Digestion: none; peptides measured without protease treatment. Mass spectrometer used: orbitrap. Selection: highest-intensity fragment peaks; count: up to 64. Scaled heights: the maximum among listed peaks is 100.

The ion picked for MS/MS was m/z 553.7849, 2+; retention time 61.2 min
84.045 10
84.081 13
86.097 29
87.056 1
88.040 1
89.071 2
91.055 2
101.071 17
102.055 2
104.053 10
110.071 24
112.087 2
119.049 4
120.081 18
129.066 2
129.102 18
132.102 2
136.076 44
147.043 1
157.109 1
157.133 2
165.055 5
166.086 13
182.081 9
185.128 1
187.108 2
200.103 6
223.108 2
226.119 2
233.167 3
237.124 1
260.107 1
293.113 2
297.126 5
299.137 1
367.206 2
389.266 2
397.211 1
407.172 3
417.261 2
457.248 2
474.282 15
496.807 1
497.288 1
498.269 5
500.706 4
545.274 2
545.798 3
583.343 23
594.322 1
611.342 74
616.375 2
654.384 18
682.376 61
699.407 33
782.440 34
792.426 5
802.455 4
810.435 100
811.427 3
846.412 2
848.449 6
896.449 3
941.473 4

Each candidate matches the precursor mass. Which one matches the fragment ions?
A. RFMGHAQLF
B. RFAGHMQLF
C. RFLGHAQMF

RFLGHAQMF (C). Matched fragment ions of the b and y series: 2 for A, 2 for B and 8 for C.

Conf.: 99%
Peak labels: 810.435 = b7; 611.342 = b5; 682.376 = b6; 782.440 = a7; 86.097 = L/I immonium; 110.071 = H immonium; 583.343 = a5; 120.081 = F immonium; 654.384 = a6; 101.071 = Q immonium; 474.282 = b4; 166.086 = y1; 84.045 = Q-17 immonium; 104.053 = M immonium; 200.103 = internal-AQ; 297.126 = y2; 792.426 = b7-18; 941.473 = b8; 407.172 = y3-18; 417.261 = b3; 112.087 = R-17 immonium; 389.266 = a3; 397.211 = b7-17^2+; 260.107 = internal-QM